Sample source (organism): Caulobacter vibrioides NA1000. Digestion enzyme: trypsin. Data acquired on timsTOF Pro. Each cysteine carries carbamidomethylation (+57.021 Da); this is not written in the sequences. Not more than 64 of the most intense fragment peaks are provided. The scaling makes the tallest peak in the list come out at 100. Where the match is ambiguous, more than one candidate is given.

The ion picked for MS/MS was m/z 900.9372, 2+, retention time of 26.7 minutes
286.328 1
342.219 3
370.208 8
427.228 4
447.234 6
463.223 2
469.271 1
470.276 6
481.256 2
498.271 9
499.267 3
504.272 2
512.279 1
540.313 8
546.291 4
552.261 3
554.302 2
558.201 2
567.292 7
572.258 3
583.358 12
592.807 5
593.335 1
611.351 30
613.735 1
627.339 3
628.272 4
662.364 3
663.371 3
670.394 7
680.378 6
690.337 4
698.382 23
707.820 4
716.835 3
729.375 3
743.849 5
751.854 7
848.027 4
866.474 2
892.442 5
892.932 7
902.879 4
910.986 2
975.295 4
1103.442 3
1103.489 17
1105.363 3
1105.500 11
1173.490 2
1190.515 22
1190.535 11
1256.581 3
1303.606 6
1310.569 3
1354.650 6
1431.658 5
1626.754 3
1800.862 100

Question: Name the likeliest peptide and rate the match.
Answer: AAGVAGALSPANCDVSGQR - very high, 99%

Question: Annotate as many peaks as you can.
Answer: [(447.234, "y4"), (1103.489, "y10"), (1190.515, "y11"), (1303.606, "y12"), (1431.658, "y14"), (751.854, "y15^2+"), (370.208, "b5"), (427.228, "b6"), (498.271, "b7"), (611.351, "b8"), (698.382, "b9"), (866.474, "b11"), (1354.650, "b15"), (1626.754, "b18"), (1173.490, "y11-NH3"), (707.820, "y14-NH3^2+"), (593.335, "b8-H2O"), (680.378, "b9-H2O"), (470.276, "a7"), (583.358, "a8"), (1800.862, "precursor"), (558.201, "int(PANCD)")]

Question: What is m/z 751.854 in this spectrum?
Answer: Identity of m/z 751.854: y15^2+ - the last 15 residues (AGALSPANCDVSGQR), charge 2+.

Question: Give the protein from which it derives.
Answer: TonB-dependent receptor (CCNA_00185, A0A0H3C662), residues 707 to 725.